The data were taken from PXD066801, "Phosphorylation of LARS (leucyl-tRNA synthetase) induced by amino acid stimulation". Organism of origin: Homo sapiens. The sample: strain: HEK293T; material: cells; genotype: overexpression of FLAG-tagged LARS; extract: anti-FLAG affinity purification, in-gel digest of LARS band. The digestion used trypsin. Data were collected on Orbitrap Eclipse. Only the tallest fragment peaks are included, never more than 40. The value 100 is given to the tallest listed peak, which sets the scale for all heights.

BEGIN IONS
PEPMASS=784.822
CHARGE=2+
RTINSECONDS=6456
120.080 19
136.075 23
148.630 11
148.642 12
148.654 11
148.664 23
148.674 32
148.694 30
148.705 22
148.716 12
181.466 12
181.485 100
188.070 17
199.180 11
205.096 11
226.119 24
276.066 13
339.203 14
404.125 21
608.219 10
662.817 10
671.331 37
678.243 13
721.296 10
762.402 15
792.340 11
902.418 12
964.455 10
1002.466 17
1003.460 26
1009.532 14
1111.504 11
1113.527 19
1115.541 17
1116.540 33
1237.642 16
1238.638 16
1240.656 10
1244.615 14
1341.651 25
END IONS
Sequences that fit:
  SSDEC[+57.0215]VVALC[+57.0215]DQW, fairly high
Formula: C64H97N17O25S2
Monoisotopic mass: 1567.6283 Da
Intensity explained: 7%
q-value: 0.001
Protein: Leucine--tRNA ligase, cytoplasmic (LARS1, Q9P2J5)
Location: 518-530
Observed mass: 1567.629 Da
Cleavage: one end was not made by the enzyme
Order taken from the database: S1-V6, C10-Q12
Marked peaks:
y1 205.096
y4 608.219
b6 678.243
y5 721.296
y6 792.340